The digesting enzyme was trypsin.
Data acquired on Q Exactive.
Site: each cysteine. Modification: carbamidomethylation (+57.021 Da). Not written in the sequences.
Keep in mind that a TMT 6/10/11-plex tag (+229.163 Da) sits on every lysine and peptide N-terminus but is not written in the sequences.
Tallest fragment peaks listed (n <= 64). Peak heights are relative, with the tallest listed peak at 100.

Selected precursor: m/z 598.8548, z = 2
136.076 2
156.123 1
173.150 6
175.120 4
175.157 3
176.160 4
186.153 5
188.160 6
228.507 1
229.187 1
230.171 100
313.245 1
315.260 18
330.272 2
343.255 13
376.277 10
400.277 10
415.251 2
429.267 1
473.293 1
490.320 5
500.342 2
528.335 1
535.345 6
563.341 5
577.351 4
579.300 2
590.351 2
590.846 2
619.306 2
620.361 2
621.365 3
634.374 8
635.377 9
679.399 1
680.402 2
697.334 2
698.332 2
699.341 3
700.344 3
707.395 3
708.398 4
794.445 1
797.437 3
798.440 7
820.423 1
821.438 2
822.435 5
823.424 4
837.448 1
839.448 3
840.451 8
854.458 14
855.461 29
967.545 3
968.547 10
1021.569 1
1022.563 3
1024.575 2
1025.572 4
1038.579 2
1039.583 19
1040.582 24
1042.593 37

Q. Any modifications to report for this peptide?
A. No, nothing to report.

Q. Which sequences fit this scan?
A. IGYGSNK
Confidence: 0.99

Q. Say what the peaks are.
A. y1 376.28 | y2 490.32 | y3 577.35 | y4 634.37 | y5 797.44 | y6 854.46 | b1 343.26 | b2 400.28 | b3 563.34 | b4 620.36 | b5 707.40 | b6 821.44 | y2-17 473.29 | a1 315.26 | a3 535.35 | a5 679.40 | imm Y 136.08 | tag ion 230.17

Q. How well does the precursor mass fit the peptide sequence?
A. The computed m/z is 598.8556; the error is therefore -1.4 ppm.

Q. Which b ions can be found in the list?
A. b1, b2, b3, b4, b5 and b6.